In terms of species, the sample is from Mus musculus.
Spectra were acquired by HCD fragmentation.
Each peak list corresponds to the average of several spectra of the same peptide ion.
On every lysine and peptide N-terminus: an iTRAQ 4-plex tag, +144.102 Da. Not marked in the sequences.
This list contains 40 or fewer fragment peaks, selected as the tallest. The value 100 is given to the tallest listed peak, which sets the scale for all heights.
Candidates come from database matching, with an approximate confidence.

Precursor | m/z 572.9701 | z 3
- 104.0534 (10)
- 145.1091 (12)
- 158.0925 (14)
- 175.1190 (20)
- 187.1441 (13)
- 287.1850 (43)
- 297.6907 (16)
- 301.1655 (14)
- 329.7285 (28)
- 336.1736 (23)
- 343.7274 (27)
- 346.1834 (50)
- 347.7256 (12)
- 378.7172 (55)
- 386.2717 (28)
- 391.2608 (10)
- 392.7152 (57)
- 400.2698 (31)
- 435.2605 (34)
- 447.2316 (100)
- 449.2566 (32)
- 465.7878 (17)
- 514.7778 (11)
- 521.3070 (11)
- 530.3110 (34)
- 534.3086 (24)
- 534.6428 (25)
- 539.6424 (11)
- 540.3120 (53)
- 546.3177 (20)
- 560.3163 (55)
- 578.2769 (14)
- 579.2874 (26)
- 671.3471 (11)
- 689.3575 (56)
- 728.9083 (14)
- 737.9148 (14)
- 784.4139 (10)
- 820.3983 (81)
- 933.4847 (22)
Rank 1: S(ph)SKLIMELTGGGR
Confidence: favoured, 70%
Next best: SS(ph)KLIMELTGGGR, outside chance, 30%
Source protein: Myozenin-1 (Myoz1, Q9JK37)
Position in protein: 15-27
Peak identities (top candidate): 447.2316 (y5), 820.3983 (y8), 392.7152 (b4++), 689.3575 (y7), 560.3163 (y6), 540.3120 (precursor-H3PO4+++), 346.1834 (y4), 287.1850 (b3-H3PO4++), 530.3110 (b7-H3PO4++), 449.2566 (b5++), 400.2698 (b5-H3PO4++), 343.7274 (b4-H3PO4++), 336.1736 (b3++), 933.4847 (y9), 175.1190 (y1), 465.7878 (b6-H3PO4++), 158.0925 (y1-NH3), 301.1655 (b2-H3PO4), 145.1091 (tag ion), 514.7778 (b6++), 104.0534 (imm. M), 784.4139 (b4)